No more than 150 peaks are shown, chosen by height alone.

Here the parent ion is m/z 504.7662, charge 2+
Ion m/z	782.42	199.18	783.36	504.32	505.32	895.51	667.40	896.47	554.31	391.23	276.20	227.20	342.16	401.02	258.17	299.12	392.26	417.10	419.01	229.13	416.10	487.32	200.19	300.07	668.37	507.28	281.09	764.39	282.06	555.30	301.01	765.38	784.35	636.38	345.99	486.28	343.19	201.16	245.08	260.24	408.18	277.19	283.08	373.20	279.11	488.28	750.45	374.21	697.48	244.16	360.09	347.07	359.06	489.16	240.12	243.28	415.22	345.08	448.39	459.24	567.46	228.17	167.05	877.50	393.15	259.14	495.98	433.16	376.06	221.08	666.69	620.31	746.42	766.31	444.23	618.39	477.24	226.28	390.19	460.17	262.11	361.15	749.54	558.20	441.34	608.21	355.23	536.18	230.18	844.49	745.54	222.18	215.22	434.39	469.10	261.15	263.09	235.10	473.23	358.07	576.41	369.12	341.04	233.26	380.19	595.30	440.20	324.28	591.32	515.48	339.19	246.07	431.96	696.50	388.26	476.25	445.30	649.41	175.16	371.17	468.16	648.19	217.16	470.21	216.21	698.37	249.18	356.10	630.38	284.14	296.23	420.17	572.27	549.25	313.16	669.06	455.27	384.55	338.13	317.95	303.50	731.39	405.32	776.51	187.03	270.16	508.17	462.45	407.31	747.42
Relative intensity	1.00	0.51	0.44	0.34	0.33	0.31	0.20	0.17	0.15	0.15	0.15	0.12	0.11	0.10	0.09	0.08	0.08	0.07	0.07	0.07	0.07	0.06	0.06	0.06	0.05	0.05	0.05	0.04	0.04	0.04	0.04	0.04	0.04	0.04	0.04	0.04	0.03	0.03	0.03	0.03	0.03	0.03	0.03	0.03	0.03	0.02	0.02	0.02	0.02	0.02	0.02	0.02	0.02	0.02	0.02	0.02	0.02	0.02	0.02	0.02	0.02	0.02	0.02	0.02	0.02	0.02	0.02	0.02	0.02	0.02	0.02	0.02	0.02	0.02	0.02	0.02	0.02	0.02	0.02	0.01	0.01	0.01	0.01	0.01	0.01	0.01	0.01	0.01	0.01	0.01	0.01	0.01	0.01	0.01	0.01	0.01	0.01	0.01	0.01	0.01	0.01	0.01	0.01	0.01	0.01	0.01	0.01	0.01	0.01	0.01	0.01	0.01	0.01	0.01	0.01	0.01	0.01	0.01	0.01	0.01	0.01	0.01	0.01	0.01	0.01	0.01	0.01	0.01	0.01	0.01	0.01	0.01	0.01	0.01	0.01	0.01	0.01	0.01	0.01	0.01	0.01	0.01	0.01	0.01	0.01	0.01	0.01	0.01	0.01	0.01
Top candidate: LLDLYDEK
Confidence in the match: 0.99
Molecular formula: C46H73N9O16
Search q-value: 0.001
Labelled peaks: 782.42 y6, 199.18 a2, 783.36 y6 M+1, 895.51 y7, 667.40 y5, 896.47 y7 M+1, 554.31 y4, 391.23 y3, 276.20 y2, 227.20 b2, 342.16 b3, 258.17 y2-H2O, 668.37 y5 M+1, 764.39 y6-H2O, 555.30 y4 M+1, 373.20 y3-H2O

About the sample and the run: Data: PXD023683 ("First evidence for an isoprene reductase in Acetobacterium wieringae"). Sample conditions: organism: enrichment culture (Acetobacterium wieringae and Comamonas sp.); material: cells; medium: H2/bicarbonate minimal medium; treatment: isoprene; time: 10 days. Enzyme: trypsin. Fragmentation: HCD; instrument: Orbitrap Fusion Lumos. Low-resolution MS/MS; allow 0.5 m/z on fragment masses.